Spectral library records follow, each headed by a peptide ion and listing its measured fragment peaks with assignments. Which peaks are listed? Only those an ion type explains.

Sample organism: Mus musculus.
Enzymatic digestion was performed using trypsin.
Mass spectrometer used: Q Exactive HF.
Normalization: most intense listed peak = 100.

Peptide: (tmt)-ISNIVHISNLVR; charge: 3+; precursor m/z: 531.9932
158.09	7	y1-NH3
173.13	4	IS-CO internal
175.12	30	y1
201.12	2	IS internal
202.08	18	SN internal
223.16	19	HI-CO internal
230.17	52	cleaved tag
237.13	7	VH internal
251.15	12	HI internal
257.16	8	y2-NH3
274.19	6	y2
297.16	2	SNI-H2O internal
315.17	17	SNI internal
315.26	12	a1
327.20	2	NIV internal
343.25	19	b1
370.25	2	y3-NH3
412.28	5	b2-H2O
414.23	2	SNIV internal
428.25	3	ISNL internal
430.29	22	b2
447.27	4	b6²⁺
452.22	2	HISN internal
484.29	2	y4-NH3
501.31	2	y4
516.33	19	a3
526.32	12	precursor-NH3³⁺
544.33	100	b3
588.35	26	y5
629.42	30	a4
657.41	47	b4
701.43	27	y6
728.49	3	a5
756.48	18	b5
821.46	2	y7-NH3
838.49	18	y7
937.56	2	y8
Conf.: 0.99

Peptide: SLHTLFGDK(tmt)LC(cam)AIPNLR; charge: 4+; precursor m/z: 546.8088
120.08	44	Imm-F
133.04	10	Imm-C(cam)
158.09	10	y1-NH3
173.13	6	a2
175.12	32	y1
212.10	28	PN internal
230.17	97	cleaved tag
239.11	12	HT internal
250.15	5	y4²⁺
251.15	10	LH internal
271.18	5	y2-NH3
288.20	6	y2
320.17	17	b3-H2O
325.19	7	IPN internal
338.18	21	b3
385.22	7	y3-NH3
402.25	8	y3
421.22	13	b4-H2O
439.23	15	b4
473.29	5	DK(tmt) internal
482.27	10	y4-NH3
499.30	100	y4
530.31	14	GDK(tmt) internal
534.30	9	b5-H2O
552.31	6	b5
605.84	5	b9-H2O²⁺
612.38	5	y5
614.85	8	b9²⁺
677.38	9	FGDK(tmt) internal
683.42	10	y6
843.45	5	y7
Conf.: 0.99